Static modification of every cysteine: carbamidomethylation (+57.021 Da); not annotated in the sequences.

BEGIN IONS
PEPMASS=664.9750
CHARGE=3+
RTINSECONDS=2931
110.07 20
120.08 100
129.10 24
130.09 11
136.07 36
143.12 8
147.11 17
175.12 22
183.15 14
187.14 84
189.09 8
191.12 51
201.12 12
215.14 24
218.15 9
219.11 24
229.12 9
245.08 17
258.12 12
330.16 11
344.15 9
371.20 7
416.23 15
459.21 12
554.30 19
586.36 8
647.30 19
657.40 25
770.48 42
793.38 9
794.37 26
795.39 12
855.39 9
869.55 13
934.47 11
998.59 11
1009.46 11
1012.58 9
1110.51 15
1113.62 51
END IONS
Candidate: LDGHFGDLMNVFTQNER
Conf.: 0.90
Calculated mass: 1991.9160 Da
Precursor mass error: -6.4 ppm
Explained intensity: 26%
Bond coverage: 5 of 16
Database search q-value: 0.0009
Neutral mass: 1991.903 Da
Fragment ions:
110.07  Imm-H
120.08  Imm-F
175.12  y1+
201.12  a2+
229.12  b2+
647.30  y5+
794.37  y6+
855.39  b8+
Looks chimeric with: TIDEVIAQALVR/2 at m/z 664.38, with b2+ 215.14, b3+ 330.16, b4+ 459.21, y7+ 770.48, y8+ 869.55, y9+ 998.59, y10+ 1113.62

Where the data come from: Conditions of this sample: organism: human gut metagenome; material: feces (ex vivo cultured gut microbiota). Digestion was done with trypsin. Fragment spectra were generated by HCD and measured on Orbitrap Exploris 480.